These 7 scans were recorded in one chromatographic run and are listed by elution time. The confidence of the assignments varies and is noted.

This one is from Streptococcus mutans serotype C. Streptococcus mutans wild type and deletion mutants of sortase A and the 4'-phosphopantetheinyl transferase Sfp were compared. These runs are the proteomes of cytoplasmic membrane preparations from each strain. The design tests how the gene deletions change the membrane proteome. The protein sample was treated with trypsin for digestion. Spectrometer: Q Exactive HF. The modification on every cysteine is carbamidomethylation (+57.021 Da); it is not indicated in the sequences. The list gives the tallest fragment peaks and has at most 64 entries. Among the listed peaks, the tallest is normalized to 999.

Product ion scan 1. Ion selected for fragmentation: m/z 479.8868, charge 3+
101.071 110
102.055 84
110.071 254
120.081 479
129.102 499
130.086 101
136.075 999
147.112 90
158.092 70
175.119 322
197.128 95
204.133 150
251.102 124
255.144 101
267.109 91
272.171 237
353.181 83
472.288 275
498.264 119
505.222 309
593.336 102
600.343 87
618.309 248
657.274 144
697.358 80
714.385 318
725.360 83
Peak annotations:
147.11: y1
204.13: y2
505.22: y5
618.31: y6
267.11: b2
657.27: b5
129.10: y1-H2O
130.09: y1-NH3
102.06: imm E
110.07: imm H
120.08: imm F
136.08: imm Y
Proposed peptides:
1. HEGWFYLGEDGK | near certain, 99%
Mods: none
Chemical formula: C67H88N16O20
Neutral mass: 1436.639 Da
Probable second peptide in the scan: QIQQILNQSIPR [z=3] - y1 175.12, y2 272.17, y4 472.29, b4 498.26, y5 600.34, y6 714.39

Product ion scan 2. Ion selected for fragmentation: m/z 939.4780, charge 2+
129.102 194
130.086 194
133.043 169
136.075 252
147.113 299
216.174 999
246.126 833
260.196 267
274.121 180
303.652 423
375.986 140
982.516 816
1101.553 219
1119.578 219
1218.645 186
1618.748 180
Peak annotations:
147.11: y1
260.20: y2
982.52: y8
1119.58: y9
1218.65: y10
274.12: b2
1618.75: b14
129.10: y1-H2O
130.09: y1-NH3
133.04: a1
246.13: a2
136.08: imm Y
Proposed peptides:
1. CLEGSLVHPAYDYILK | very likely, 90%
Mods: only the fixed ones
Chemical formula: C86H132N20O25S
Protein: Glycine--tRNA ligase alpha subunit (glyQ, Q8CWY6)
Neutral mass: 1876.941 Da

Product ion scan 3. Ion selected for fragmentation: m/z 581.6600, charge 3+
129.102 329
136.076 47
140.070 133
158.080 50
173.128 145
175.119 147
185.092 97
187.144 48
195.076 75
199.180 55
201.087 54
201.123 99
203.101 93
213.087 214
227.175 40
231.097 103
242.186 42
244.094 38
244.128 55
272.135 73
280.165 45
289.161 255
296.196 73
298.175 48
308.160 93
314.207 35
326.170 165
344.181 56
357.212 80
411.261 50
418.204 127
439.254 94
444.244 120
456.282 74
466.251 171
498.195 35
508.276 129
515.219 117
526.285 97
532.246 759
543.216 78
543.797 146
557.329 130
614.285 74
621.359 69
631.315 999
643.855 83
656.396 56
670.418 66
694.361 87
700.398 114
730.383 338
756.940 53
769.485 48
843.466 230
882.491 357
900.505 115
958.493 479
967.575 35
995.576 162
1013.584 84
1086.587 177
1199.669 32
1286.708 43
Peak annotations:
175.12: y1
289.16: y2
418.20: y3
532.25: y4
631.32: y5
730.38: y6
843.47: y7
958.49: y8
1086.59: y9
543.80: y9^2
1199.67: y10
1286.71: y11
643.86: y11^2
700.40: y12^2
756.94: y13^2
231.10: b2
344.18: b3
900.51: b8
1013.58: b9
272.14: y2-NH3
515.22: y4-NH3
614.29: y5-NH3
213.09: b2-H2O
326.17: b3-H2O
439.25: b4-H2O
526.29: b5-H2O
882.49: b8-H2O
995.58: b9-H2O
203.10: a2
173.13: int. LS-CO
199.18: int. IL-CO
201.12: int. LS
227.18: int. IL
242.19: int. IK
244.09: int. NE
244.13: int. KD
296.20: int. ILS-H2O
314.21: int. ILS
357.21: int. IKD
444.24: int. SIKD
456.28: int. KDLV
Proposed peptides:
1. ETILSIKDLVVNENR | near certain, 99%
Mods: none
Chemical formula: C75H131N21O26
Protein: ABC transporter ATP-binding protein (IGS65_002670, A0AAX1K4I4)
Neutral mass: 1741.958 Da

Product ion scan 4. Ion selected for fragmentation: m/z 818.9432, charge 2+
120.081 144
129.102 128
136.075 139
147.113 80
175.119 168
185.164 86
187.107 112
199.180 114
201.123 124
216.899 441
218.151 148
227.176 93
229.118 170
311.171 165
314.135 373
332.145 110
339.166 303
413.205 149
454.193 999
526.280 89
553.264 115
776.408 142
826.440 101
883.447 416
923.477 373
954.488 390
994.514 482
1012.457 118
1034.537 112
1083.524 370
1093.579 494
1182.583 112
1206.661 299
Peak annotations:
147.11: y1
776.41: y7
923.48: y8
994.51: y9
1093.58: y10
1206.66: y11
332.15: b3
129.10: y1-H2O
314.14: b3-H2O
413.21: b4-H2O
526.28: b5-H2O
120.08: imm F
Proposed peptides:
1. ETTVIVAFTNTAELK | near certain, 99%
Mods: none
Chemical formula: C73H121N17O25
Protein: PTS transporter subunit EIIC (IGS65_007030, A0AAX1K1K8)
Neutral mass: 1635.872 Da

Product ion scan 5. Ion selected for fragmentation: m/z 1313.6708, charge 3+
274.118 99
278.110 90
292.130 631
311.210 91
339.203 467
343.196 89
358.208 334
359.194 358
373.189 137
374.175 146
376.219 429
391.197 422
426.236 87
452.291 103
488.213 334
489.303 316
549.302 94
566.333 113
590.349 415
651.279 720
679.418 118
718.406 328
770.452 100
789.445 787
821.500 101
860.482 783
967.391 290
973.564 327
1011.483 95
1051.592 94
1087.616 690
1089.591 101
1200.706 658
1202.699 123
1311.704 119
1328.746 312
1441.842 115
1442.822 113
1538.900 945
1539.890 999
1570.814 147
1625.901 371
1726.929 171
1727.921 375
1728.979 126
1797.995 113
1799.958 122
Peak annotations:
376.22: y3
489.30: y4
590.35: y5
718.41: y6
789.45: y7
860.48: y8
973.56: y9
1087.62: y10
1200.71: y11
1328.75: y12
1441.84: y13
1538.90: y14
1625.90: y15
1798.00: y17
292.13: b2
391.20: b3
358.21: y3-H2O
359.19: y3-NH3
1311.70: y12-NH3
274.12: b2-H2O
373.19: b3-H2O
374.18: b3-NH3
488.21: b4-NH3
651.28: b5-NH3
339.20: int. PLQ
343.20: int. QTI
426.24: int. SPLQ
1539.89: y14 isotope
Proposed peptides:
1. QYVNYM[+15.9949]NGQLGIHQTYNTATSPLQLNLAAQTIQTK | very likely, 90%
Mods: oxidation on M6
Chemical formula: C172H272N48O56S
Protein: dextransucrase (gtfC, M4JBT7)
Neutral mass: 3937.991 Da

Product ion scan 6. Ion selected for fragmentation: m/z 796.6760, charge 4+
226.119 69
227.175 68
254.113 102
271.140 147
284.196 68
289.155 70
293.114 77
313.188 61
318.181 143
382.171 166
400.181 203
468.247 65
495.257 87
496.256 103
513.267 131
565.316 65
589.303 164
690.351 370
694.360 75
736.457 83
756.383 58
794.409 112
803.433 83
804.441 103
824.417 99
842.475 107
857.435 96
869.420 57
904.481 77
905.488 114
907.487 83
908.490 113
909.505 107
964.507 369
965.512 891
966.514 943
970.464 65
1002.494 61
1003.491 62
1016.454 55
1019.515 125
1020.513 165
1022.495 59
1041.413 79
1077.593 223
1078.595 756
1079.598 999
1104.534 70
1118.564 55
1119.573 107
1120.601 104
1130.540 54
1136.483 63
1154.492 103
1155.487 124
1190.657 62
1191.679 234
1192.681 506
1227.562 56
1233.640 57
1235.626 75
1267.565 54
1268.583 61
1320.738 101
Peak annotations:
869.42: y7
970.46: y8
1227.56: y10
1235.63: y21^2
318.18: b3
Proposed peptides:
1. FGLIGLLPPHIQTLKEQAEQTYAQMQTK | toss-up, 60%
2. something unlisted | toss-up, 40%
Neutral mass: 3182.675 Da
Probable second peptide in the scan: YEGFGPNGSMIIVDTLTSNVNR [z=3] - b2 293.11, y5 589.30, y6 690.35, y7 803.43, y8 904.48, y9 1019.52

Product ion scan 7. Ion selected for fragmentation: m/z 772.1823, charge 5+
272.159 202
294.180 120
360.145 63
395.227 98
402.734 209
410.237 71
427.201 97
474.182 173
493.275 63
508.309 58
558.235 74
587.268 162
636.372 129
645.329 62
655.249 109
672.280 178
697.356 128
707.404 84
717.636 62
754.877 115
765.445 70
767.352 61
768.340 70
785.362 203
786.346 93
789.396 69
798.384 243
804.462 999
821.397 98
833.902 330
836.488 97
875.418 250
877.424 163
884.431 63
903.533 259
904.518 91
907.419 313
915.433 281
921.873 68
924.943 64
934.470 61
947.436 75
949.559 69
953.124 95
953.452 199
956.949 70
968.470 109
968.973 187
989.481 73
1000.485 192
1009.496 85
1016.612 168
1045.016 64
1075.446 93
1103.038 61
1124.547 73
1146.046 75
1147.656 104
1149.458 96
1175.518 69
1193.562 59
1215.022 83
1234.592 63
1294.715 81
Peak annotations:
989.48: y8
697.36: y11^2
754.88: y12^2
798.38: y13^2
833.90: y14^2
907.42: y15^2
956.95: y16^2
272.16: b3
875.42: y7-NH3
Proposed peptides:
1. TVALSGLDTLSHALESYVSVM[+15.9949]ASDFTRPWSMEAIR | very likely, 90%
Mods: oxidation on M21
Chemical formula: C169H266N44O55S2
Protein: Aldehyde-alcohol dehydrogenase (adhE, A0AAX1K2M4)
Neutral mass: 3855.875 Da